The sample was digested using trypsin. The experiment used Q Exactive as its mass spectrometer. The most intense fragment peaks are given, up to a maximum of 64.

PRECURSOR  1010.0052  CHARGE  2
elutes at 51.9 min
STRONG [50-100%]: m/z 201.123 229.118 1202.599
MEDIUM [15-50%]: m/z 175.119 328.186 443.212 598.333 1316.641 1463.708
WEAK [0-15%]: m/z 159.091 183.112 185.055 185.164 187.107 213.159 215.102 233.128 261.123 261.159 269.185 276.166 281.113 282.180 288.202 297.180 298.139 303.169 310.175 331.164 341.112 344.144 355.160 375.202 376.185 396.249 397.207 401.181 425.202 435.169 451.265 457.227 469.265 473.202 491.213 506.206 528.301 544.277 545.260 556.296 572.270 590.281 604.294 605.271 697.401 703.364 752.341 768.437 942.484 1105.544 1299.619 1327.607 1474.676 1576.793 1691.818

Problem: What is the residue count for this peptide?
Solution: A total of 16 residues.

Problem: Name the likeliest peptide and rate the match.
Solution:
- DLVDLFNPYC[Propionamide]AVFYIR (prob. 90%)

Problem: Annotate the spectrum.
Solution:
y1: 175.119
LV-CO internal: 185.164
VD-CO internal: 187.107
a2: 201.123
LV internal: 213.159
VD internal: 215.102
b2: 229.118
PY-CO internal: 233.128
PY internal: 261.123
LF internal: 261.159
y2: 288.202
b3-H2O: 310.175
b3: 328.186
LFN internal: 375.202
DLF internal: 376.185
b4-H2O: 425.202
PYC[Propionamide] internal: 435.169
b4: 443.212
y3: 451.265
PYC[Propionamide]A internal: 506.206
a5: 528.301
b5: 556.296
y4: 598.333
PYC[Propionamide]AV internal: 605.271
y5: 697.401
b6: 703.364
PYC[Propionamide]AVF internal: 752.341
y6: 768.437
y7: 942.484
y8: 1105.544
y9: 1202.599
y10-NH3: 1299.619
y10: 1316.641
y11: 1463.708
y12: 1576.793
y13: 1691.818

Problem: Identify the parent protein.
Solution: BRIX domain, putative (PF3D7_0819100, Q8IB26), residues 68 to 83.

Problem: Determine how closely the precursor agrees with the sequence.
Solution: Compared with the calculated m/z (1010.0059), the error amounts to -0.7 ppm.

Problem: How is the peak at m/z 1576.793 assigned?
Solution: Ion y12 is the peak at m/z 1576.793: the last 12 residues (LFNPYCAVFYIR), charge 1+.

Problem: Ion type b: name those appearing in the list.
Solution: b2, b3, b4, b5 and b6.